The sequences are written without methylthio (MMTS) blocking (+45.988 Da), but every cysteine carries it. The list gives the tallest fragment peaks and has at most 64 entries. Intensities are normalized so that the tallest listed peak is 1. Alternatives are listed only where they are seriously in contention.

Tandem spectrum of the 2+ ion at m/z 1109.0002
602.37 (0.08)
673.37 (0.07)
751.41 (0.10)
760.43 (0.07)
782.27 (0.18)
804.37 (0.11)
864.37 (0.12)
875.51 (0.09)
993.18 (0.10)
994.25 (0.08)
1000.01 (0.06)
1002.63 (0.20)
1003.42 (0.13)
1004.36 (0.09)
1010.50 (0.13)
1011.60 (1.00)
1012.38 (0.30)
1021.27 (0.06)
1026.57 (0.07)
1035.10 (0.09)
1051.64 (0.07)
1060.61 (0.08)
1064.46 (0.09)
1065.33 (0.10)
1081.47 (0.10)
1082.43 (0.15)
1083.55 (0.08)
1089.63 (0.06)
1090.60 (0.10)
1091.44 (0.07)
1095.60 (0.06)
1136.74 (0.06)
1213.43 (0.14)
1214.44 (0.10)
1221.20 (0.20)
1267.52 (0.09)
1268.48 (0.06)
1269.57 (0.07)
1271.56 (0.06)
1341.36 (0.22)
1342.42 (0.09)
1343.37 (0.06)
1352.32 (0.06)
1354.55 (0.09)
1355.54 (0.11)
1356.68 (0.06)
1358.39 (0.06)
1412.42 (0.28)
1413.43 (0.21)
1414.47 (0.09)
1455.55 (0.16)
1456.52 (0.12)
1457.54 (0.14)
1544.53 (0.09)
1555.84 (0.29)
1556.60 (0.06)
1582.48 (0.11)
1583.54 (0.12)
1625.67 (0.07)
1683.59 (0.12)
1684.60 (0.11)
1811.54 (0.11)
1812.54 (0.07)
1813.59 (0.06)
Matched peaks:
| m/z | ion |
|---|---|
| 602.37 | y4 |
| 751.41 | y5 +C |
| 864.37 | y6 +L |
| 993.18 | y7 +E |
| 1064.46 | y8 +A |
| 1213.43 | y9 +C |
| 1341.36 | y10 +Q |
| 1412.42 | y11 +A |
| 1582.48 | y13 +GI |
| 1683.59 | y14 +T |
| 1811.54 | y16 +GA |
| 1011.60 | y18++ +PL |
| 804.37 | b9 |
| 875.51 | b10 +A |
| 1352.32 | b14 |
| 1021.27 | b19++ |
| 673.37 | b8-H2O |
| 994.25 | y7 iso1 |
| 1214.44 | y9 iso1 |
| 1342.42 | y10 iso1 |
| 1413.43 | y11 iso1 |
| 1583.54 | y13 iso1 |
| 1684.60 | y14 iso1 |
| 1812.54 | y16 iso1 |
Plausible peptides:
#1 GHPLGATGIAQCAELCWQLR selected as M+1 (prob. 70%)
#2 GHPLGATGIAQ[Deamidated]CAELCWQLR (prob. 15%)
Source protein: Sterol carrier protein 2 (BEMITA_LOCUS4304, A0A9P0F0X0)
Protein positions: 346-365
Precursor neutral mass: 2215.986 Da (M+1 peak)

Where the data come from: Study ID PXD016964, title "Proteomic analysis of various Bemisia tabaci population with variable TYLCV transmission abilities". The biological source of the sample is Bemisia tabaci. The sample: material: whole adult insects; medium: cotton seedlings. The enzyme used for digestion was trypsin. Data acquired on LTQ Orbitrap Velos. The fragment scans are low resolution (about ±0.5 m/z).